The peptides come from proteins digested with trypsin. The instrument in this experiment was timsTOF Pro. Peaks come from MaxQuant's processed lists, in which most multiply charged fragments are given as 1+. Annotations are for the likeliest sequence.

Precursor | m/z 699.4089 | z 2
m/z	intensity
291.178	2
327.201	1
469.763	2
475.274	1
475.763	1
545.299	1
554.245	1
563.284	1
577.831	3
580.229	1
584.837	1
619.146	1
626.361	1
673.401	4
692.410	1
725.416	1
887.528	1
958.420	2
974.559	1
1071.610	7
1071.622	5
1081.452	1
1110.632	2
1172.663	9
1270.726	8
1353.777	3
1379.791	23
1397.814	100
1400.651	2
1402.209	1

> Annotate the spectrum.
* 1397.814 = parent
* 1172.663 = y11
* 1071.610 = y10
* 673.401 = y6
* 577.831 = y11-H2O^2
* 327.201 = b3
* 974.559 = y9
* 887.528 = y8
* 626.361 = y12-H2O^2
* 545.299 = y5
* 725.416 = b7

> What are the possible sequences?
- KPTPSTLKAGELR (confidence 99%)

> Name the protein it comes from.
Collagen alpha-1(IV) chain (COL4A1, P02462), residues 1644 to 1656.

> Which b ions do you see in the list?
b3 and b7.